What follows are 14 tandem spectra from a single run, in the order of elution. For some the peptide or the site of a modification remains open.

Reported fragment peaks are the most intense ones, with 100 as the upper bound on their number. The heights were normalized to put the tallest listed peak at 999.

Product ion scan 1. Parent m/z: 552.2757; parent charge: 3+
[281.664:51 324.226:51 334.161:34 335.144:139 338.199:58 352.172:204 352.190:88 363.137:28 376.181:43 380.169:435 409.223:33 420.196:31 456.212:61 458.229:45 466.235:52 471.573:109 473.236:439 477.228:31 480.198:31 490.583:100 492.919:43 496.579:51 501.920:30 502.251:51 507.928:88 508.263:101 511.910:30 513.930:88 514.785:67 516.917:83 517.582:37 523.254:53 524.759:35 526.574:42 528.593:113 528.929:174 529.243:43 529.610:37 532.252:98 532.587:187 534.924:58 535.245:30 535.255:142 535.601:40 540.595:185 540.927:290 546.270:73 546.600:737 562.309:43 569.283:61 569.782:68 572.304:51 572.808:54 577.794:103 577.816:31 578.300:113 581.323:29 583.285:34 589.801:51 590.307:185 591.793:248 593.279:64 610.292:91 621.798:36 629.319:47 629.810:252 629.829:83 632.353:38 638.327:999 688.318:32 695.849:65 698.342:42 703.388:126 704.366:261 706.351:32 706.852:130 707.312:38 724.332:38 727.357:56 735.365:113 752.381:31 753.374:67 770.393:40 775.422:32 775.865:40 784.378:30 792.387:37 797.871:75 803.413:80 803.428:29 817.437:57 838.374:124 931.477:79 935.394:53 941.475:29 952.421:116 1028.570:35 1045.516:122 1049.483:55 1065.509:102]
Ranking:
#1 ANGHPILNNNHPKND [99%]
Modified residues: none | Monoisotopic mass: 1653.7972 Da | Backbone bonds with an ion: 13 of 14 | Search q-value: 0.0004
Assignments:
| m/z | ion |
|---|---|
| 638.33 | y11(2+) |
| 546.60 | parent-17(3+) |
| 473.24 | y4 |
| 380.17 | b4 |
| 704.37 | b13(2+) |
| 629.81 | y11-17(2+) |
| 591.79 | b11(2+) |
| 352.17 | a4 |
| 590.31 | b6 |
| 528.93 | y14(3+) 13C |
| 706.85 | y12(2+) |
| 703.39 | b7 |
| 838.37 | y7 |
| 1045.52 | b10 |
| 952.42 | y8 |
| 528.59 | y14(3+) |
| 735.37 | y13(2+) |
| 471.57 | y12(3+) |
| 1065.51 | y9 |
| 490.58 | y13(3+) |
| 610.29 | y5 |
| 931.48 | b9 |
| 546.27 | parent-18(3+) |
| 695.85 | b13-17(2+) |
| 593.28 | y5-17 |
| 456.21 | y4-17 |
| 817.44 | b8 |
| 523.25 | b10(2+) |
| 935.39 | y8-17 |
| 466.24 | b9(2+) |
| 589.80 | y10(2+) |
| 324.23 | int(PIL) |
| 572.30 | b6-18 |
| 629.32 | y11-18(2+) |
| 562.31 | a6 |
| 376.18 | y3 |
| 698.34 | y12-17(2+) |
| 724.33 | y6 |
| 707.31 | y6-17 |
| 792.39 | y14(2+) |
| 583.29 | b11-17(2+) |
| 409.22 | b8(2+) |
| 477.23 | b5 |
| 480.20 | int(NNNH) |
| 752.38 | b14-18(2+) |
| 363.14 | b4-17 |

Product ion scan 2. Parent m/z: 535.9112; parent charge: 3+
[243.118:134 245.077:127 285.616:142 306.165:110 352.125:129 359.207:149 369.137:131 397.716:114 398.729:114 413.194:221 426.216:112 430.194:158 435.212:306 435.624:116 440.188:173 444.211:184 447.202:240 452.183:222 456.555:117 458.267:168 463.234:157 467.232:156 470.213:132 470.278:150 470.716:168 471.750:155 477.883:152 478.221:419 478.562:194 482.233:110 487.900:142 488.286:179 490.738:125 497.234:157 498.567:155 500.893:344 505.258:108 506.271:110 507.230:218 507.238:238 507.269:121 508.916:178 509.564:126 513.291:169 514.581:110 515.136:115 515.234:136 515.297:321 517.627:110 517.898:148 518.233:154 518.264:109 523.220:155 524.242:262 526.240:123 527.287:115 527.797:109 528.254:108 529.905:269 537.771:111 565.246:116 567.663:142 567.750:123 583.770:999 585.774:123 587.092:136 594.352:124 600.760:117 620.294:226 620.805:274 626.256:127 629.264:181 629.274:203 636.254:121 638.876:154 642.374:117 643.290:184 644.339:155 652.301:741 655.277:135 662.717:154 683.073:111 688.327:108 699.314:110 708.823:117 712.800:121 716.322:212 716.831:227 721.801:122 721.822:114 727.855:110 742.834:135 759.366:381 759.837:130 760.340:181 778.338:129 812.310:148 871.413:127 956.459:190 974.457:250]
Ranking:
#1 SSGAHGEEGSARM(ox)WK [98%]
Modified residues: oxidation on M13 | Monoisotopic mass: 1604.7002 Da | Backbone bonds with an ion: 7 of 14 | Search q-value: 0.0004
Assignments:
| m/z | ion |
|---|---|
| 583.77 | y10(2+) |
| 652.30 | y11(2+) |
| 529.91 | parent-18(3+) |
| 716.32 | y13(2+) |
| 643.29 | y11-18(2+) |
| 760.34 | y14(2+) 13C |
| 440.19 | b5 |
| 812.31 | b9 |
| 759.84 | y14(2+) |
| 626.26 | b7 |
| 490.74 | y8(2+) |
| 721.80 | b14-17(2+) |
| 426.22 | y7(2+) |
| 514.58 | parent-64(3+) |

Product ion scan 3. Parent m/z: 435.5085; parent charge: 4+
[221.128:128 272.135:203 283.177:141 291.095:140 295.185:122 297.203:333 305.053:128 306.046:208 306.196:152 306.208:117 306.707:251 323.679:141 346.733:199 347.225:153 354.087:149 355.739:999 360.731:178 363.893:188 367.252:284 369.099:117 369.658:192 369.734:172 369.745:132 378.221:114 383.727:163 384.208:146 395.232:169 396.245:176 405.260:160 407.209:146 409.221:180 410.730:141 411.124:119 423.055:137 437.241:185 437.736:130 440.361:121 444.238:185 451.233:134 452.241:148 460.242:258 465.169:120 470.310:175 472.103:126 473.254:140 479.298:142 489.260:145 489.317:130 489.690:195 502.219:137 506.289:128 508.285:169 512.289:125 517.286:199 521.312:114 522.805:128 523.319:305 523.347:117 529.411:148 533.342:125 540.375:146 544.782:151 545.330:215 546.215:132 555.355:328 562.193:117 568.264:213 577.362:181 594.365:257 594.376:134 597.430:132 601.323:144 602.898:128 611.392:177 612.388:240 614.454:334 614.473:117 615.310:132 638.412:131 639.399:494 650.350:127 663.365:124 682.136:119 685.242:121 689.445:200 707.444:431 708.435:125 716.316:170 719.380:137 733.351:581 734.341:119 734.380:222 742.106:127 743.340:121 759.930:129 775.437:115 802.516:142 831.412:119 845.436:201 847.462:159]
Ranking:
#1 GQAKHQPTAIIAKTFK [90%]
Modified residues: none | Monoisotopic mass: 1737.9890 Da | Backbone bonds with an ion: 6 of 15 | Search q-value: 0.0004
Assignments:
| m/z | ion |
|---|---|
| 707.44 | y6 |
| 523.32 | y4 |
| 460.24 | b9(2+) |
| 594.37 | y5 |
| 545.33 | y10(2+) |
| 689.45 | y6-18 |
| 363.89 | y10(3+) |
| 395.23 | y3 |
| 802.52 | y7-18 |
| 451.23 | b9-18(2+) |
| 506.29 | y4-17 |
| 650.35 | b6 |
| 831.41 | b8-17 |

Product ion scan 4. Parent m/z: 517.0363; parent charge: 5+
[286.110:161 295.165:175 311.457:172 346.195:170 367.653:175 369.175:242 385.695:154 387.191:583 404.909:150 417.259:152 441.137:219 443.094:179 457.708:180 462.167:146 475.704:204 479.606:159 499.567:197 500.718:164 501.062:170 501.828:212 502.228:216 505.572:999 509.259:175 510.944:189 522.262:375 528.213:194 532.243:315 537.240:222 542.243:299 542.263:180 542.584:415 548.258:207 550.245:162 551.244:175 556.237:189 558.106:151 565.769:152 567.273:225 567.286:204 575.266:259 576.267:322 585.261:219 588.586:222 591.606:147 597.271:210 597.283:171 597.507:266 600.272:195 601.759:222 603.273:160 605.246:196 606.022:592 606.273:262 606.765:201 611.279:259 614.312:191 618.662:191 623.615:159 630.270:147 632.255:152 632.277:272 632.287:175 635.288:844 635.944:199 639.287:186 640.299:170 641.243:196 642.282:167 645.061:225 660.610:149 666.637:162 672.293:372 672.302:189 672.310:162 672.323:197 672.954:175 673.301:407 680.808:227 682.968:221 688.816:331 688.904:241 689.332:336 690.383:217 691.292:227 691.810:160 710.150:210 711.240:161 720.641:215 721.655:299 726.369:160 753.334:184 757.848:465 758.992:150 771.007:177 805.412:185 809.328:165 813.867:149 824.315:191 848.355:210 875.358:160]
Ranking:
#1 (ac)-TKDYQDFQHLDNDNDHHQLR [90%]
Modified residues: acetylation on the N-terminus | Monoisotopic mass: 2580.1378 Da | Backbone bonds with an ion: 7 of 19 | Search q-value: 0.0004
Assignments:
| m/z | ion |
|---|---|
| 635.29 | y15(3+) |
| 387.19 | b3 |
| 522.26 | a4 |
| 688.82 | y11(2+) |
| 532.24 | b4-18 |
| 632.28 | y10(2+) |
| 369.18 | b3-18 |
| 690.38 | y5 |
| 805.41 | y6 |
| 550.25 | b4 |
| 603.27 | b9(2+) |
| 565.77 | y9-18(2+) |

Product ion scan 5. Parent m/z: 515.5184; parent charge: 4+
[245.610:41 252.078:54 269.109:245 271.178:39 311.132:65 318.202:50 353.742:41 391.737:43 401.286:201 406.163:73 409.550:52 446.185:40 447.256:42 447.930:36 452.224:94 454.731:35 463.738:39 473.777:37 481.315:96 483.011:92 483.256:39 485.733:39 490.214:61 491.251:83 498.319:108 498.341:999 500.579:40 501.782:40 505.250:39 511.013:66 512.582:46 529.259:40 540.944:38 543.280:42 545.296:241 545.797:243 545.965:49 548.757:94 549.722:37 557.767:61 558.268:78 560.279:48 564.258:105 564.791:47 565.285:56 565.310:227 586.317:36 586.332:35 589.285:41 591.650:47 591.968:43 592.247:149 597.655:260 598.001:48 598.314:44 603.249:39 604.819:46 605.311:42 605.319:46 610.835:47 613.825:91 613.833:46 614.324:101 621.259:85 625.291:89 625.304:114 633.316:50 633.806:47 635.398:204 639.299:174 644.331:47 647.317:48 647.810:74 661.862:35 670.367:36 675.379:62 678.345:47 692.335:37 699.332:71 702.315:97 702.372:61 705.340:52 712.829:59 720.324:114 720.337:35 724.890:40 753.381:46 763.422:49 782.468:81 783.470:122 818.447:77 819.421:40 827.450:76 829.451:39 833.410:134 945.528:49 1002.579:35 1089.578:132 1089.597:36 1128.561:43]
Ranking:
#1 MHHQSVLHSGYFHPLLR [99%]
Modified residues: none | Monoisotopic mass: 2058.0370 Da | Backbone bonds with an ion: 13 of 16 | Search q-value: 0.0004
Assignments:
| m/z | ion |
|---|---|
| 498.34 | y4 |
| 597.66 | y15(3+) |
| 269.11 | b2 |
| 545.80 | y9(2+) 13C |
| 545.30 | y9(2+) |
| 635.40 | y5 |
| 401.29 | y3 |
| 639.30 | b11(2+) |
| 833.41 | b7 |
| 1089.58 | y9 |
| 720.32 | b6 |
| 614.32 | y10(2+) 13C |
| 702.32 | b6-18 |
| 481.32 | y4-17 |
| 548.76 | b10-18(2+) |
| 452.22 | int(HQSV) |
| 613.83 | y10(2+) |
| 621.26 | b5 |
| 782.47 | y6 |
| 558.27 | b10(2+) 13C |
| 818.45 | y14-18(2+) |
| 827.45 | y14(2+) |
| 406.16 | b3 |
| 511.01 | parent-18(4+) |
| 311.13 | b5(2+) |
| 557.77 | b10(2+) |
| 490.21 | int(HHQS) |
| 712.83 | b12(2+) |
| 409.55 | y10(3+) |
| 318.20 | y5(2+) |
| 945.53 | y7 |
| 763.42 | y13(2+) |
| 604.82 | y10-18(2+) |
| 605.32 | y10-18(2+) 13C |
| 391.74 | y6(2+) |
| 605.31 | y10-17(2+) |
| 501.78 | y8(2+) |
| 529.26 | b9(2+) |
| 271.18 | y2-17 |
| 485.73 | b8(2+) |
| 603.25 | b5-18 |
| 670.37 | y11(2+) |
| 661.86 | y11-17(2+) |

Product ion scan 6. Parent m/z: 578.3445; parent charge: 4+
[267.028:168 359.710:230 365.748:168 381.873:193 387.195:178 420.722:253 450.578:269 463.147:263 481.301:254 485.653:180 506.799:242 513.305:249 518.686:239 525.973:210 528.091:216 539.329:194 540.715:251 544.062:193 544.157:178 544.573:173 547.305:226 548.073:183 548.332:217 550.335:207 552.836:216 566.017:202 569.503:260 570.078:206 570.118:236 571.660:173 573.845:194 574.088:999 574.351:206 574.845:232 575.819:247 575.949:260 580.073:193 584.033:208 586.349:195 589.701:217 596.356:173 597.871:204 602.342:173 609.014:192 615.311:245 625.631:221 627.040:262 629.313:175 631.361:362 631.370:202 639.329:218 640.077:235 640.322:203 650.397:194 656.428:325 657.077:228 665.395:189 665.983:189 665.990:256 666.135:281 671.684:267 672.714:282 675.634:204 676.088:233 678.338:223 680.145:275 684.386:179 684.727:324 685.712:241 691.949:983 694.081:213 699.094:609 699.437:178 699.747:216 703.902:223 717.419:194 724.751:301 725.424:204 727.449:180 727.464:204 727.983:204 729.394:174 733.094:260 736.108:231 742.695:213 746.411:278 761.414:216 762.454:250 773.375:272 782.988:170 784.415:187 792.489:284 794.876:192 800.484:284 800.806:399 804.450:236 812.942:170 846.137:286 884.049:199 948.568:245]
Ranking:
#1 NTAKEALEAAKRLNAKEIVLK [90%]
Modified residues: none | Monoisotopic mass: 2309.3431 Da | Backbone bonds with an ion: 8 of 20 | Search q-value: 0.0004
Assignments:
| m/z | ion |
|---|---|
| 574.09 | parent-17(4+) |
| 691.95 | y12(2+) |
| 699.09 | y19(3+) |
| 656.43 | y11(2+) |
| 615.31 | b6 |
| 948.57 | y17(2+) |
| 589.70 | y16(3+) |
| 727.46 | y13(2+) |
| 566.02 | y15(3+) |
| 884.05 | y16(2+) |
| 573.85 | parent-18(4+) |
| 684.39 | b19(3+) |
| 782.99 | y14-18(2+) |

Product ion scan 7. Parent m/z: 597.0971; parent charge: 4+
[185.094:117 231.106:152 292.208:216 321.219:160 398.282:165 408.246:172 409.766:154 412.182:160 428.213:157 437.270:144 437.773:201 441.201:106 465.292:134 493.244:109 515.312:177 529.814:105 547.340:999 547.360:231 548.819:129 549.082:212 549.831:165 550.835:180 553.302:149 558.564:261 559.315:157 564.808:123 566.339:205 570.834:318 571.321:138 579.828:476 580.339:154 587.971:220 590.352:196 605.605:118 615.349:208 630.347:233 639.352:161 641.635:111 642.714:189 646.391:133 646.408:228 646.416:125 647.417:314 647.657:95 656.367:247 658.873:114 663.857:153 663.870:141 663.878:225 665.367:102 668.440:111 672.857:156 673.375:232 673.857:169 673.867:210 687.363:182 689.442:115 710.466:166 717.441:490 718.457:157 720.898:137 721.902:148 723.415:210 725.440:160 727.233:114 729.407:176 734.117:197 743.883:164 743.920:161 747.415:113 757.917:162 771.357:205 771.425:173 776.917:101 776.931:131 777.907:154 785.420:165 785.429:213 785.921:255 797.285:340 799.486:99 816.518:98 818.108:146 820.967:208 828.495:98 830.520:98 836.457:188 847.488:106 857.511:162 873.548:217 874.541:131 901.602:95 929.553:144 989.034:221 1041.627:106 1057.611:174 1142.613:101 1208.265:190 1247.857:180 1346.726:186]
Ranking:
#1 FANKRVLVETEGPAGVAVMKLR [90%]
Modified residues: none | Monoisotopic mass: 2384.3362 Da | Backbone bonds with an ion: 10 of 21 | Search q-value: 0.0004
Assignments:
| m/z | ion |
|---|---|
| 547.34 | y4 |
| 717.44 | y6 |
| 579.83 | b10(2+) |
| 570.83 | b10-18(2+) |
| 785.92 | b15(2+) 13C |
| 656.37 | y13-17(2+) |
| 646.41 | y5 |
| 873.55 | y8 |
| 729.41 | y14(2+) |
| 1057.61 | b9 |
| 549.83 | y11(2+) |
| 785.42 | b15(2+) |
| 672.86 | b12(2+) |
| 663.86 | b12-18(2+) |
| 437.27 | y8(2+) |
| 571.32 | b10-17(2+) |
| 1041.63 | y10 |
| 776.92 | b15-17(2+) |
| 799.49 | y7-17 |
| 816.52 | y7 |

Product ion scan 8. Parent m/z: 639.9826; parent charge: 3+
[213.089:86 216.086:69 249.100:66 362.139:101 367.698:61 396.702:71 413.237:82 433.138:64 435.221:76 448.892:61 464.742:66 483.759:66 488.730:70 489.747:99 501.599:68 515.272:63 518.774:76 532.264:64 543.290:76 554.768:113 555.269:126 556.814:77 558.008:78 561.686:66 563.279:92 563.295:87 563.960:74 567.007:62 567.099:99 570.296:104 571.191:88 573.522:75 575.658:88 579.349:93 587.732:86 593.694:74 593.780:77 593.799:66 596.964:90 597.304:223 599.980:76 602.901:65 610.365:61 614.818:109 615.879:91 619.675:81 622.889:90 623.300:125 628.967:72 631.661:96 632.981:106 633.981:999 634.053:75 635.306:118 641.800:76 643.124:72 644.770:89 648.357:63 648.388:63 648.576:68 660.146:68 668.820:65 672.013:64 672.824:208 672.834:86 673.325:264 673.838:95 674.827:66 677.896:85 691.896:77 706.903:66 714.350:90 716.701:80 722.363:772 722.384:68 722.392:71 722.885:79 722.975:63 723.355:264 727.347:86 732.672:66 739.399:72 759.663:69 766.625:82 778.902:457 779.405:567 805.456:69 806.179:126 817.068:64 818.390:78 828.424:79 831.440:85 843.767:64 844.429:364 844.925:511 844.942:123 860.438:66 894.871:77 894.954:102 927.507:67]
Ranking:
#1 ETMLVVHMPRFRTEDG [90%]
Modified residues: none | Monoisotopic mass: 1916.9237 Da | Backbone bonds with an ion: 7 of 15 | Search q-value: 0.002
Assignments:
| m/z | ion |
|---|---|
| 633.98 | parent-18(3+) |
| 722.36 | y12(2+) |
| 779.41 | y13(2+) 13C |
| 844.93 | y14(2+) 13C |
| 778.90 | y13(2+) |
| 844.43 | y14(2+) |
| 673.33 | y11(2+) 13C |
| 672.82 | y11(2+) |
| 555.27 | y9(2+) 13C |
| 623.30 | y10(2+) |
| 554.77 | y9(2+) |
| 894.95 | y15(2+) |
| 362.14 | b3 |
| 213.09 | b2-18 |
| 396.70 | b7-18(2+) |

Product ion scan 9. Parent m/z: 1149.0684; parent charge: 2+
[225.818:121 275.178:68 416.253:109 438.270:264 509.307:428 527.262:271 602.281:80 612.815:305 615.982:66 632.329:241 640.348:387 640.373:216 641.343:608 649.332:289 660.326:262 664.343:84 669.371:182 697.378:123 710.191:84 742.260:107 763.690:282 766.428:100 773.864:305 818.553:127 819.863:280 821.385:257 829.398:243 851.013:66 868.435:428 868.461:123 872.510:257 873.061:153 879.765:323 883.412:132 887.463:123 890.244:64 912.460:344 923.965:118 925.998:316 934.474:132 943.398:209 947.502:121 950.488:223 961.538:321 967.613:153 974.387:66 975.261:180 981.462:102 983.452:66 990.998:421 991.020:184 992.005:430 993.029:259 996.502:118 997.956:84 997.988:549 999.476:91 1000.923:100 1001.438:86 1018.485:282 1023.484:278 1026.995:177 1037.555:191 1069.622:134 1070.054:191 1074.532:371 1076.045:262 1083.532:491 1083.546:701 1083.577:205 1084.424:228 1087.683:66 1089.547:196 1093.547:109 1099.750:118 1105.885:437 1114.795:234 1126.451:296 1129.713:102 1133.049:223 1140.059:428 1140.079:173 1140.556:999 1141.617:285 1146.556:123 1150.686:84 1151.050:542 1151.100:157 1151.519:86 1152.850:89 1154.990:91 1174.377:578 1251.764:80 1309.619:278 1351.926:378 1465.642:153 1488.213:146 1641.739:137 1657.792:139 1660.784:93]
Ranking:
#1 MANPIIGNGGAPDTTARDELGLN [99%]
Modified residues: none | Monoisotopic mass: 2296.1118 Da | Backbone bonds with an ion: 14 of 22 | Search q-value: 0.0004
Assignments:
| m/z | ion |
|---|---|
| 1140.56 | parent-17(2+) |
| 1083.55 | y22(2+) |
| 997.99 | b20(2+) |
| 868.44 | b9 |
| 1140.06 | parent-18(2+) |
| 991.00 | y20(2+) |
| 640.35 | b6 |
| 1074.53 | b22-17(2+) |
| 1309.62 | b14 |
| 527.26 | b5 |
| 438.27 | int(NPII) |
| 660.33 | y6 |
| 829.40 | y17(2+) |
| 1089.55 | y10 |
| 1657.79 | y17 |
| 697.38 | b7 |
| 887.46 | y8 |
| 996.50 | b11 |
| 416.25 | y4 |
| 1093.55 | b12 |

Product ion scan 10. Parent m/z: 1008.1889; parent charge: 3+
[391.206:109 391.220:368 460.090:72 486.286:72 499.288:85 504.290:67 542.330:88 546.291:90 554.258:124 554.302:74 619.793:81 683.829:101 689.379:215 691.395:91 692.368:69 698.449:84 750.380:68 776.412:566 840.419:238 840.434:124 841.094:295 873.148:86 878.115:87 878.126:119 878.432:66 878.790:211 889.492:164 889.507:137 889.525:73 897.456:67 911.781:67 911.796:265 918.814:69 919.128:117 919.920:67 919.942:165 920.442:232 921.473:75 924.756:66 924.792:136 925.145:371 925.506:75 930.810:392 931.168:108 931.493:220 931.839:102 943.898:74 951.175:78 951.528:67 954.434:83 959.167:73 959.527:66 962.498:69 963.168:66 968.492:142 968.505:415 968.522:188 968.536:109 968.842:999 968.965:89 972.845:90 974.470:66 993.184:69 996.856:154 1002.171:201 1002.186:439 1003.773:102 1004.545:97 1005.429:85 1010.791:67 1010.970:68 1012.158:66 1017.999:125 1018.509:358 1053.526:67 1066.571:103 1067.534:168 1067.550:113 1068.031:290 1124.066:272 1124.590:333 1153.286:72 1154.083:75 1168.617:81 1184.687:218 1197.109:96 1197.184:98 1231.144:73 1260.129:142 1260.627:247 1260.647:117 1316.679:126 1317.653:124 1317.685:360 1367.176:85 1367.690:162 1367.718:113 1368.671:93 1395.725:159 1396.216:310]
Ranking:
#1 YRALQGALMIYFYREEPRFQVPFQ [60%]
Assignments:
| m/z | ion |
|---|---|
| 1002.19 | parent-18(3+) |
| 1260.63 | y20(2+) 13C |
| 689.38 | b6 |
| 1260.13 | y20(2+) |
| 1316.68 | b21(2+) |
| 391.21 | b3 |
| 1004.55 | b9 |
| 878.12 | y21(3+) |
| 486.29 | b4-18 |
| 504.29 | b4 |

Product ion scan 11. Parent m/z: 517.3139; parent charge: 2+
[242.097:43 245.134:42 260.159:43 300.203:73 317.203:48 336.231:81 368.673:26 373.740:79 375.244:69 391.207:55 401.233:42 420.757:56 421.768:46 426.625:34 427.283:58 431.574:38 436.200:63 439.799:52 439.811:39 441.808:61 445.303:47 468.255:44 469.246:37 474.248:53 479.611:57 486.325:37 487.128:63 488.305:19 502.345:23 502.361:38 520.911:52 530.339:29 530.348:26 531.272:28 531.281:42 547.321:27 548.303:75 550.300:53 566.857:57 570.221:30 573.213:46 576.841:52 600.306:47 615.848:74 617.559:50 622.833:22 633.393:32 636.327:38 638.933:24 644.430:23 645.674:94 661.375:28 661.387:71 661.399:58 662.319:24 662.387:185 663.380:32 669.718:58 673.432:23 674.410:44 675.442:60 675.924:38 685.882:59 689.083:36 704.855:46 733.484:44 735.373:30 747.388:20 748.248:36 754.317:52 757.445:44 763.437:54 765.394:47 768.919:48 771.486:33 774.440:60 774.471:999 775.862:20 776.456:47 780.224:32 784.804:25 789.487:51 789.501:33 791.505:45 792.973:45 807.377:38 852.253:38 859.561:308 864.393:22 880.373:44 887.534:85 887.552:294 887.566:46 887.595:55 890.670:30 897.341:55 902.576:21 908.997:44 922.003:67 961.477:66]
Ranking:
#1 MIRFILIQ [99%]
Modified residues: none | Monoisotopic mass: 1032.6154 Da | Backbone bonds with an ion: 7 of 7 | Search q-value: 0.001
Assignments:
| m/z | ion |
|---|---|
| 774.47 | b6 |
| 859.56 | a7 |
| 887.55 | b7 |
| 548.30 | b4 |
| 661.39 | b5 |
| 757.45 | b6-17 |
| 260.16 | y2 |
| 245.13 | b2 |
| 401.23 | b3 |
| 486.33 | y4 |
| 789.50 | y6 |
| 633.39 | y5 |
| 531.27 | b4-17 |
| 530.35 | int(IRFI) |
| 902.58 | y7 |

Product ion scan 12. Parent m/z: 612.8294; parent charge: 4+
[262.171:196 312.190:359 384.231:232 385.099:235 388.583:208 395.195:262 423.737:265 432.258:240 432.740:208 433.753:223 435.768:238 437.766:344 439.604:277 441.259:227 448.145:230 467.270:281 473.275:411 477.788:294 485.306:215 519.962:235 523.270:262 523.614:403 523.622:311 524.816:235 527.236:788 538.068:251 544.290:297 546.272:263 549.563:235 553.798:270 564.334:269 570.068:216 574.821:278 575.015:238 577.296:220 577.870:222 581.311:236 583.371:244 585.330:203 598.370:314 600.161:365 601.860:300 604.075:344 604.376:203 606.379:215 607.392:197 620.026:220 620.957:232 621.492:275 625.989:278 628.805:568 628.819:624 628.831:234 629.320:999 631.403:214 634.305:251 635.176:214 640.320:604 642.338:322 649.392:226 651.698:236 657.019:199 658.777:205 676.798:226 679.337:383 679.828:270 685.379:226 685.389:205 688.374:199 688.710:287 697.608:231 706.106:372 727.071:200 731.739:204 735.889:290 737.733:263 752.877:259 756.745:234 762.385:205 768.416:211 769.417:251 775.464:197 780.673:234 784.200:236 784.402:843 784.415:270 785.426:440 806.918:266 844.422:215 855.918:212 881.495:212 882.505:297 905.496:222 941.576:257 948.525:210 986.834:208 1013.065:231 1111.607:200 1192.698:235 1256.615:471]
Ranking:
#1 NHFQIKLPLTPPNWKSFLMH [90%]
Modified residues: none | Monoisotopic mass: 2447.2936 Da | Backbone bonds with an ion: 9 of 19 | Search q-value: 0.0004
Assignments:
| m/z | ion |
|---|---|
| 784.40 | y13(2+) |
| 527.24 | b4 |
| 628.82 | y10(2+) |
| 640.32 | b5 |
| 1256.62 | y10 |
| 679.34 | y11(2+) |
| 312.19 | int(PLT) |
| 735.89 | y12(2+) |
| 523.27 | y13(3+) |
| 634.31 | y5 |
| 1192.70 | b10 |
| 441.26 | b7(2+) |
| 881.50 | b7 |
| 768.42 | b6 |
| 432.74 | b7-17(2+) |
| 685.39 | b12-17(2+) |
| 762.39 | y6 |

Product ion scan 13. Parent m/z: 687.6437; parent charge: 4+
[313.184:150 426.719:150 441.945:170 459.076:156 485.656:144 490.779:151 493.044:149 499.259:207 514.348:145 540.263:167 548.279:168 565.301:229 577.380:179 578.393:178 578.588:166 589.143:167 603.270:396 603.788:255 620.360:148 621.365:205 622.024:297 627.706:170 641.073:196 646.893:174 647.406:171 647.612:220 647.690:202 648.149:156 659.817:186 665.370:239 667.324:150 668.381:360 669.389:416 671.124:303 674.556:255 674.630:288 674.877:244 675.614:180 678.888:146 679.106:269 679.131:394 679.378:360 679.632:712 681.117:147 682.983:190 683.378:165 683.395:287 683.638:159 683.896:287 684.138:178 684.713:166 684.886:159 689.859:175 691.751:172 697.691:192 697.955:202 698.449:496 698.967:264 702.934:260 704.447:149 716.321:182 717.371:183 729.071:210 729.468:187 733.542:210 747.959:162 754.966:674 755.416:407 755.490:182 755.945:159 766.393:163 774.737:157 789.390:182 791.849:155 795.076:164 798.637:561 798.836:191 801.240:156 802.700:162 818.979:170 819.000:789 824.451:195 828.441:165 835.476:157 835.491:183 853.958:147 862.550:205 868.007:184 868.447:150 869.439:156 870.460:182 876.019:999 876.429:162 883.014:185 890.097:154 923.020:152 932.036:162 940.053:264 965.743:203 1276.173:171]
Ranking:
#1 NIRNGLSNQNQNIQQLIELLRRL [90%]
Modified residues: none | Monoisotopic mass: 2746.5314 Da | Backbone bonds with an ion: 8 of 22 | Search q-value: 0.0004
Assignments:
| m/z | ion |
|---|---|
| 876.02 | y14(2+) |
| 819.00 | y13(2+) |
| 754.97 | y12(2+) |
| 755.42 | b7 |
| 668.38 | b6 |
| 940.05 | y15(2+) |
| 499.26 | b9(2+) |
| 697.96 | y11(2+) |
| 789.39 | b14-17(2+) |
| 577.38 | y9(2+) |
| 683.38 | parent-17(4+) |
| 426.72 | b8-17(2+) |

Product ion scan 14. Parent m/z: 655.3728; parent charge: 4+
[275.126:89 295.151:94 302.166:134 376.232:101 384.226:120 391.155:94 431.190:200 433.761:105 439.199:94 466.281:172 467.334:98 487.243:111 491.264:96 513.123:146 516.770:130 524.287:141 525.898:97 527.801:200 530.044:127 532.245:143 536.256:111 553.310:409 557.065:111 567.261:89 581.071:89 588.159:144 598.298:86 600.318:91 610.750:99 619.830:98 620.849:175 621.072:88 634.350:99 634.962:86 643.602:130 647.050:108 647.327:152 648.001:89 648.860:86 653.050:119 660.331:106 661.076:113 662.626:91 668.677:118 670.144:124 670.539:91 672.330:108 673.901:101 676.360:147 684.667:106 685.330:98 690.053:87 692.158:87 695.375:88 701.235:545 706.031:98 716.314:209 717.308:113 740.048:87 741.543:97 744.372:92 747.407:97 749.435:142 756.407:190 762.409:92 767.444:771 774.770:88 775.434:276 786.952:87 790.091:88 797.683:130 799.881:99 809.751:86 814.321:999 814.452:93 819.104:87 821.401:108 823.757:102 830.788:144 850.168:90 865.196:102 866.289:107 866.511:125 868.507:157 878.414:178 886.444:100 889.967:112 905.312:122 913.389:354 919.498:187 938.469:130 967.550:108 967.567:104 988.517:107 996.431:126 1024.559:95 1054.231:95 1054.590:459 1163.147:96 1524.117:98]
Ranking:
#1 TPAVHASLDKFLANVSTVLTSKYR [90%]
Modified residues: none | Monoisotopic mass: 2617.4228 Da | Backbone bonds with an ion: 7 of 23 | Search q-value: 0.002
Assignments:
| m/z | ion |
|---|---|
| 767.44 | y6 |
| 1054.59 | y9 |
| 553.31 | y4 |
| 527.80 | y9(2+) |
| 466.28 | y3 |
| 676.36 | b13(2+) |
| 749.44 | y6-18 |
| 866.51 | y7 |
| 384.23 | y6(2+) |
| 967.55 | y8 |
| 433.76 | y7(2+) |
| 634.35 | y11(2+) |
| 1024.56 | b20-18(2+) |

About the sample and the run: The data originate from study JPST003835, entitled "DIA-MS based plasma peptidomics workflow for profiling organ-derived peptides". The sample comes from Mus musculus. Sample details: material: liver; extract: endogenous peptide extract. Sample preparation did not include digestion with a protease. Acquired on timsTOF HT.